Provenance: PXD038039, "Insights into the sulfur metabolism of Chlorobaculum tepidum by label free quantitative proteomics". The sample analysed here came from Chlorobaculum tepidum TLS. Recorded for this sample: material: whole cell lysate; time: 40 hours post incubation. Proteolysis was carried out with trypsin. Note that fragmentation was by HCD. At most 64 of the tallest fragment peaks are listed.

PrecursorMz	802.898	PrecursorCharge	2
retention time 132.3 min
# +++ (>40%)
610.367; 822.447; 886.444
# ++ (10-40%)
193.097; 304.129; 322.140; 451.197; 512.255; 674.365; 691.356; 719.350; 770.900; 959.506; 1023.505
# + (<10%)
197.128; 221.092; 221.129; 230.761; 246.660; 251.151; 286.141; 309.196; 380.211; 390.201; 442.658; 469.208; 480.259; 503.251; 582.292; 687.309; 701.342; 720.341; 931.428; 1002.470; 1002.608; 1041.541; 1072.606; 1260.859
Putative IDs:
1. GYTFLHPDPLAM[Oxidation]AR (prob. 90%)
Modified residues: oxidation on M12
Matched intensity: 84%
Bonds covered: 6 of 13
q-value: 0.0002
Taxon: Chlorobaculum tepidum
Observed mass: 1603.781 Da
Termini: one end was not made by the enzyme
Order not shown by the fragments: G1-Y2, P7-D8, P9-R14
Peaks accounted for:
193.097  a2
221.092  b2
251.151  internal-LH
304.129  b3-H2O
322.140  b3
451.197  b4-H2O
469.208  b4
480.259  y9-CH4SO^2
503.251  y9-H2O^2
512.255  y9^2
582.292  b5
610.367  y6-CH4SO
674.365  y6
691.356  a6
701.342  b6-H2O
719.350  b6
770.900  p-CH4SO^2
822.447  y8-CH4SO
886.444  y8
931.428  b8
959.506  y9-CH4SO
1023.505  y9